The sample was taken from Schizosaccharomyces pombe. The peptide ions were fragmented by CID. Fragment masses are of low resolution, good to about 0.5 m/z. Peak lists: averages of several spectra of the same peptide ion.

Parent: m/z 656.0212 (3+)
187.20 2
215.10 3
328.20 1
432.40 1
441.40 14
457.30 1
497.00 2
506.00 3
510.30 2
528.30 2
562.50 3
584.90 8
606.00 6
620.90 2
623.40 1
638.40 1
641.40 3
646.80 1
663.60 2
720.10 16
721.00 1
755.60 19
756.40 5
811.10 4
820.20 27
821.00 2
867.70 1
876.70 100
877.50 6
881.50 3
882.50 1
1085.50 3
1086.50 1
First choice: TLLEAIDSIEPPARPTDK
Confidence: confident, 99%
Other possibilities: n/a
Modified residues: none
Chemical formula: C86H144N22O30
Share of listed intensity explained: 89%
Cleavages seen: 9 of 17
Residues the ladder does not order: T1-L2, P11-K18
Annotated peaks:
187.20 2 ?
215.10 3 b2
328.20 1 b3
432.40 1 ?
441.40 14 y8^2
457.30 1 b4
497.00 2 y9-H2O^2
506.00 3 y9^2
510.30 2 ?
528.30 2 b5
562.50 3 y10^2
584.90 8 y16^3
606.00 6 y11^2
620.90 2 ?
623.40 1 ?
638.40 1 ?
641.40 3 b6
646.80 1 ?
663.60 2 ?
720.10 16 y13^2
721.00 1 ?
755.60 19 y14^2
756.40 5 ?
811.10 4 y15-H2O^2
820.20 27 y15^2
821.00 2 ?
867.70 1 ?
876.70 100 y16^2
877.50 6 ?
881.50 3 y8
882.50 1 y8+i
1085.50 3 b10
1086.50 1 b10+i